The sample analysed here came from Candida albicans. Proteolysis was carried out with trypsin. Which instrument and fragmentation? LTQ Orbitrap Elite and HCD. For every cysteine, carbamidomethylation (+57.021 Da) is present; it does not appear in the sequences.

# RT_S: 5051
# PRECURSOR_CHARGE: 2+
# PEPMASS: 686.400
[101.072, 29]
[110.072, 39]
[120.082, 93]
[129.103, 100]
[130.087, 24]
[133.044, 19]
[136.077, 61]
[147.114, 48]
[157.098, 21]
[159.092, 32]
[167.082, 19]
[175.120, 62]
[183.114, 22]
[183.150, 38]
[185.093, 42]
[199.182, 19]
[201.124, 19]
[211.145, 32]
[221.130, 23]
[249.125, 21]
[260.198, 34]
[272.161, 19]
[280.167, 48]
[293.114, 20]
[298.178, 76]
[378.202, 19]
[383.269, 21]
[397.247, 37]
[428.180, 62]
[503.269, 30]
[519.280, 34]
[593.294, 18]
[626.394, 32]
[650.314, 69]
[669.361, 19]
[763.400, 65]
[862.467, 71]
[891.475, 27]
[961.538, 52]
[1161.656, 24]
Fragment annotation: 147.114 y1, 378.202 y4, 593.294 y6, 650.314 y7, 763.400 y8, 862.467 y9, 961.538 y10, 1161.656 y12, 211.145 b2, 298.178 b3, 129.103 y1-H2O, 130.087 y1-NH3, 280.167 b3-H2O, 183.150 a2, 397.247 int. PSIV, 101.072 immonium Q
Hits:
* LPSIVVIGSQSSGK (99%)
Chemical formula: C60H106N16O20 | Intensity explained: 49% | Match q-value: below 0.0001 | Source protein: dynamin GTPase (MGM1, Q5AFB7) | Position in protein: 220-233